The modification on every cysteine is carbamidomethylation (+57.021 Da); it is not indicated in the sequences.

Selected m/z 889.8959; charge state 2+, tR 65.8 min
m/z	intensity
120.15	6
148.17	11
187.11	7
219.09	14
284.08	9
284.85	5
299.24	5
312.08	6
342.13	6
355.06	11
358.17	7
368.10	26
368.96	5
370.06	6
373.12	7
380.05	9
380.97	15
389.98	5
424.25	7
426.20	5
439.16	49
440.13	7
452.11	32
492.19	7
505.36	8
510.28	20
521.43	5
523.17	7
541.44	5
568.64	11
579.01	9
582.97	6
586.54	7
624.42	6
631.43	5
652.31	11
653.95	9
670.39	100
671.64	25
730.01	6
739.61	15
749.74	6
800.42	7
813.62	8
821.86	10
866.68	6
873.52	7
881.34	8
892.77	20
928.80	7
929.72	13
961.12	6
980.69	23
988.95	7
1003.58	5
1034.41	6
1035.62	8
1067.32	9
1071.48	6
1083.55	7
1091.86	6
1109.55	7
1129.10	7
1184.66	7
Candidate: [Gln->pyro-Glu]-QQQAANDQIEPPADAAE - almost certain, 99%
Mods: cyclisation to pyroglutamate on the N-terminus
Formula: C73H111N21O31
Calculated monoisotopic mass: 1777.7755 Da
Precursor mass error: +1.0 ppm
Matched intensity: 42%
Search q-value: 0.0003
Protein: DNA-directed RNA polymerase subunit beta (rpoB, A9W8N8)
Protein positions: 1360-1376
Taxon: Methylorubrum extorquens
Stretches of unproven order: Q1-Q3, Q8-I9, P11-A15
Labelled peaks: 670.39: y7, 439.16: b4, 368.10: b3, 980.69: b9, 510.28: b5, 739.61: b7, 219.09: y2, 148.17: y1, 652.31: y7-18, 492.19: b5-18, 440.13: b4 iso1, 1109.55: b10, 624.42: b6, 368.96: b3 iso1

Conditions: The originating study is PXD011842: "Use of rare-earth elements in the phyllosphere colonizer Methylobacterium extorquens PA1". The sample material stems from Methylorubrum extorquens PA1. Experimental condition: strain: PA1; material: bacterial cells. The protease used was trypsin. The peptide ions were fragmented by HCD; the mass spectrometer was Orbitrap Fusion. The fragment scans are low resolution (about ±0.5 m/z).